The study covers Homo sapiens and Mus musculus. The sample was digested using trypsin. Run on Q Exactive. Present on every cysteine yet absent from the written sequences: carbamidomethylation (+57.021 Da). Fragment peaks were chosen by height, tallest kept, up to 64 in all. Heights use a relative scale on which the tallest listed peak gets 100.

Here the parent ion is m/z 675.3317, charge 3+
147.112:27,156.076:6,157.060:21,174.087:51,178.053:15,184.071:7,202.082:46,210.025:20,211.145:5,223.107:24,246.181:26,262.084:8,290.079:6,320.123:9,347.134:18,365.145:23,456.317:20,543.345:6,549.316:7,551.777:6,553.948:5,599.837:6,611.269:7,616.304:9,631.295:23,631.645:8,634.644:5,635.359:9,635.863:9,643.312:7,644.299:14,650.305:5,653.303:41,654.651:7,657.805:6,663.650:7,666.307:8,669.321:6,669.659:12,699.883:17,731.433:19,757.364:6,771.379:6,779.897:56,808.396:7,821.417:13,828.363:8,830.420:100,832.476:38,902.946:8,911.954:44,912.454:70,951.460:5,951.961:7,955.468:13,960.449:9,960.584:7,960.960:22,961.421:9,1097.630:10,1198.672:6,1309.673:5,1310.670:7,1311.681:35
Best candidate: NSYTCEATHKTSTSPIVK - 0.99
Mods: only the fixed ones | Precursor error: +2.6 ppm | Specificity: one end was not made by the enzyme | Residues the ladder does not order: H9-K10, S12-T13, P15-I16
Labelled peaks: 147.112 y1, 174.087 a2, 184.071 b2-H2O, 202.082 b2, 211.145 internal-PI, 246.181 y2, 262.084 internal-TC, 290.079 internal-CE, 347.134 b3-H2O, 365.145 b3, 456.317 y4, 543.345 y5, 549.316 y10^2, 553.948 y15^3, 599.837 y11^2, 635.359 y12^2, 635.863 y12^2 M+1, 669.321 precursor-H2O^3, 669.659 precursor-NH3^3, 699.883 y13^2, 731.433 y7, 771.379 y14-NH3^2, 779.897 y14^2, 821.417 y15-H2O^2, 830.420 y15^2, 832.476 y8, 902.946 y16-H2O^2, 911.954 y16^2, 912.454 y16^2 M+1, 955.468 y17^2, 1097.630 y10, 1198.672 y11